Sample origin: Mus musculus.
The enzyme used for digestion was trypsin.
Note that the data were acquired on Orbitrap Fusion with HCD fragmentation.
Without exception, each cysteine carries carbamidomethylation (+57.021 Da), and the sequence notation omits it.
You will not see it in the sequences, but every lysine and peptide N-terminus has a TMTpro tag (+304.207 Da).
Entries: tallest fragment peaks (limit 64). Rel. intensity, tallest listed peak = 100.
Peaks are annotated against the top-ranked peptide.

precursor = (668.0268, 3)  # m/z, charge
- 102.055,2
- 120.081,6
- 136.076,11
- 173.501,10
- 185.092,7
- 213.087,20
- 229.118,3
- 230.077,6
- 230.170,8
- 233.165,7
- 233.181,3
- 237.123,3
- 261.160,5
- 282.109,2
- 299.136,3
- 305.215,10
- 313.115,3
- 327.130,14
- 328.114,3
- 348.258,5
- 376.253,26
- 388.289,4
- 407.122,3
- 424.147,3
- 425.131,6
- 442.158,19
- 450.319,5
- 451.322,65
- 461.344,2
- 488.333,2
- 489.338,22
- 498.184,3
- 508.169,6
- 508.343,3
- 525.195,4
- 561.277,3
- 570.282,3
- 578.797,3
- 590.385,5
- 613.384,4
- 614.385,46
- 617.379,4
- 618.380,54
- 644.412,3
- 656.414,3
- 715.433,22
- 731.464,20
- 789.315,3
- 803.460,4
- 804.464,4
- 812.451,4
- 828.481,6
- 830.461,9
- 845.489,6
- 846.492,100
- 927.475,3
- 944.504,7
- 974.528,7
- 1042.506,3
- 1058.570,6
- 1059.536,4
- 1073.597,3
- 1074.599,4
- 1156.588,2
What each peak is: 846.492 b5; 451.322 y1; 618.380 b3; 614.385 y2; 376.253 b1; 489.338 b2; 715.433 y3; 213.087 internal-DP; 731.464 b4; 442.158 internal-DPDN; 327.130 internal-PDN; 136.076 Imm-Y; 305.215 intact tag; 830.461 y4; 185.092 internal-DP-28; 944.504 y5; 828.481 b5-18; 230.077 internal-DN; 1058.570 b7; 590.385 a3; 348.258 a1; 1059.536 y6; 812.451 y4-18; 328.114 internal-DPD; 570.282 y7-17^2; 229.118 internal-LD; 578.797 y7^2; 927.475 y5-17; 1042.506 y6-17; 102.055 Imm-E; 461.344 a2; 1156.588 y7
Likeliest peptide: ALELDPDNDTYK
Reliability: near certain
PTMs: only the fixed ones
Formula: C76[13C]14H142N16[15N]4O30
Calculated monoisotopic mass: 2001.0552 Da
Error: +1.7 ppm
Matched intensity: 79%
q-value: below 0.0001
From protein: Small glutamine-rich tetratricopeptide repeat-containing protein alpha (Sgta, Q8BJU0)
Location: 186-197
Taxon: Mus musculus
Precursor neutral mass: 2001.059 Da
Residues the ladder does not order: none